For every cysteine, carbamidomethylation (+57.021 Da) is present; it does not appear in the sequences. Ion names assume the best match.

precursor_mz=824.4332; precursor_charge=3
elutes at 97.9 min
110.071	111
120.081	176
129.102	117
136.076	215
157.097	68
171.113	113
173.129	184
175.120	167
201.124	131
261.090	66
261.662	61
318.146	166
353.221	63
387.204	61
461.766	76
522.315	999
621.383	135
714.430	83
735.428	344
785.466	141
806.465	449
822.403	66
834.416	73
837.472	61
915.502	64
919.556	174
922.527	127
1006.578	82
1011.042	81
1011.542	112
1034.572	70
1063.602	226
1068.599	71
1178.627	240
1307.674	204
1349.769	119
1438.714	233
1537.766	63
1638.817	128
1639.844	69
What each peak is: 522.315 is y4, 806.465 is y7, 735.428 is y6, 1178.627 is y11, 1438.714 is y13, 1063.602 is y10, 1307.674 is y12, 173.129 is int LS-CO, 120.081 is immonium F, 919.556 is y8, 175.120 is y1, 621.383 is y5, 201.124 is int LS, 1638.817 is y15, 171.113 is b2, 110.071 is immonium H, 1006.578 is y9, 261.090 is int ME, 915.502 is b9-H2O, 353.221 is b4-H2O, 261.662 is y4^2+
Match: LGLSFNSITVMEN(deam)GSLANVPHLR selected as M+1
Certainty: 90%
Could also be: none in contention
PTMs: deamidation on N13
Chemical formula: C108H176N30O34S
Source protein: Decorin (Dcn, P28654)
Protein positions: 245-267
Species: Mus musculus

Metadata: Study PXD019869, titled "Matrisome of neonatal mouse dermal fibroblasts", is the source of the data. Sample species: Mus musculus. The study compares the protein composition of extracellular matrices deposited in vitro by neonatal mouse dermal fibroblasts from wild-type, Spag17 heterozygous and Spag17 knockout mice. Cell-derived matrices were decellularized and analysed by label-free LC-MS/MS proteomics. Sample conditions: material: extracellular matrix deposited by neonatal dermal fibroblasts; genotype: Spag17 heterozygous; extract: decellularized matrix, urea solubilized, deglycosylated, Lys-C/trypsin digest. Peptides were generated by digestion with trypsin. Measurements were performed with LTQ Orbitrap Velos as the instrument.